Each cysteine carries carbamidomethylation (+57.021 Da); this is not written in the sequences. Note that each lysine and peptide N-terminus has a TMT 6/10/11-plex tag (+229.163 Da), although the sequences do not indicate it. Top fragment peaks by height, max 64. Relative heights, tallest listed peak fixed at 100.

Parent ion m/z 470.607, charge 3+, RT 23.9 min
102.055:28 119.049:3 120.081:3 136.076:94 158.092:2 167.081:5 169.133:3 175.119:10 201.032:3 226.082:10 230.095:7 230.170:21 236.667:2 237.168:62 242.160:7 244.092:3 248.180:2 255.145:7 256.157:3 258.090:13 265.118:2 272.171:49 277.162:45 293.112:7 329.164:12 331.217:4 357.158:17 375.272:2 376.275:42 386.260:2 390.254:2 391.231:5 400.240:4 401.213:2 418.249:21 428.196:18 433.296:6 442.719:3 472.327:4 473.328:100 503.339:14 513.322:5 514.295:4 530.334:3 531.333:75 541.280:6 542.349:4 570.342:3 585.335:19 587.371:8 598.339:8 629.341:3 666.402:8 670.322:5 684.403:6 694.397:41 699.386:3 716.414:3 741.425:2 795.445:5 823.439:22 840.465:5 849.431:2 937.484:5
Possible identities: {"TSLYENPK": "confident, 99%"}
Neutral mass: 1408.799 Da
Residues whose order the peaks leave open: none
Interpreted peaks: [(376.28, "y1"), (473.33, "y2"), (237.17, "y2^2+"), (587.37, "y3"), (716.41, "y4"), (331.22, "b1"), (418.25, "b2"), (531.33, "b3"), (694.40, "b4"), (823.44, "b5"), (937.48, "b6"), (570.34, "y3-NH3"), (699.39, "y4-NH3"), (400.24, "b2-H2O"), (513.32, "b3-H2O"), (390.25, "a2"), (503.34, "a3"), (666.40, "a4"), (795.45, "a5"), (226.08, "EN-H2O internal"), (244.09, "EN internal"), (265.12, "YE-CO internal"), (293.11, "YE internal"), (102.06, "imm E"), (136.08, "imm Y"), (230.17, "tag ion")]

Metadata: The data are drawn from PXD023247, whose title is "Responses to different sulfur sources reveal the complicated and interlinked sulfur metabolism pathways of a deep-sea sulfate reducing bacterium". Species of origin: Oceanidesulfovibrio marinus. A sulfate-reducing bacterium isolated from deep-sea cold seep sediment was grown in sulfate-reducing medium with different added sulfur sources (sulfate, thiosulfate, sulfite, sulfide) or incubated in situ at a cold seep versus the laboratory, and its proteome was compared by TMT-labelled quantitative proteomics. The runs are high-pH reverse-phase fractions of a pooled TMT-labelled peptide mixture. Recorded for this sample: run type: fraction series; strain: CS1; material: cells. Digest: trypsin. Acquired on Q Exactive Plus with HCD.